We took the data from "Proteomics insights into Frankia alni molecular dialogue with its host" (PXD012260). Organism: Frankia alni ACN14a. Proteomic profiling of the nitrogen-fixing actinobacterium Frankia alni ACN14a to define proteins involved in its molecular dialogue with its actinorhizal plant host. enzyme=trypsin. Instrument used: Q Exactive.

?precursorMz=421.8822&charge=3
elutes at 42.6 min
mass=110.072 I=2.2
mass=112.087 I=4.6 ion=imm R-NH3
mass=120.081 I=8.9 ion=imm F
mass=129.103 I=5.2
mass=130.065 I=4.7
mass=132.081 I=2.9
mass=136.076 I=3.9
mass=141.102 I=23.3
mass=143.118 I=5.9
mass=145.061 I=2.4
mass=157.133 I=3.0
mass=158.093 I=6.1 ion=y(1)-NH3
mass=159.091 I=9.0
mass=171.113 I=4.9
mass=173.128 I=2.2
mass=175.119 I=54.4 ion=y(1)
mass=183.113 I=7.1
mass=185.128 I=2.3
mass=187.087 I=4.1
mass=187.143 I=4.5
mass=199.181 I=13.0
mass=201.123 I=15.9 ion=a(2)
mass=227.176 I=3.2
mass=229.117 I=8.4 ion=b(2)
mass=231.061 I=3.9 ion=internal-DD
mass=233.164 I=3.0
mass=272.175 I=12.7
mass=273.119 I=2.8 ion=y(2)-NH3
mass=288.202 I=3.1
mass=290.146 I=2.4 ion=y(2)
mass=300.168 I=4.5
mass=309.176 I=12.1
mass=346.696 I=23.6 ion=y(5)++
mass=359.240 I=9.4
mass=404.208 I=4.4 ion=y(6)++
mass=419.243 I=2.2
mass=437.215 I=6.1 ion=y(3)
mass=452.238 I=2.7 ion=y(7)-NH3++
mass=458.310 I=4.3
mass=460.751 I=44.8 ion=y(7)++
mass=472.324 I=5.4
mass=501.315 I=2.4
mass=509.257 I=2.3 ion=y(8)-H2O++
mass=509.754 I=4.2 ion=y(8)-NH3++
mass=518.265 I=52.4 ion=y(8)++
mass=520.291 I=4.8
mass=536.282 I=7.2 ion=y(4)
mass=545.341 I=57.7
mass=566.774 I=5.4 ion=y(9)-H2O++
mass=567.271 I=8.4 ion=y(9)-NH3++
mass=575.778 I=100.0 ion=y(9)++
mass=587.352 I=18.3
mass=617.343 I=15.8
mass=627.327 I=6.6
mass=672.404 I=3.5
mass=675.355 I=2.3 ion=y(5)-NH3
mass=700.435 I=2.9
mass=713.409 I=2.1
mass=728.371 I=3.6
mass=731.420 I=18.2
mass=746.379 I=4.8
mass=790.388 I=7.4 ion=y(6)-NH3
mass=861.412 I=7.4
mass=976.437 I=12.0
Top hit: IDDLDRVFDR
Estimated confidence: 99%
Other candidates: none in contention
Mods: none; Precursor error: -0.6 ppm; Backbone bonds with an ion: 9 of 9; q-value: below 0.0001; Taxon: Frankia alni; Order taken from the database: none
Probable second peptide in the scan: IWSVIAR [z=2] - b(2) (300.168); y(3) (359.240); y(4) (458.310); y(5) (545.341); y(6) (731.420)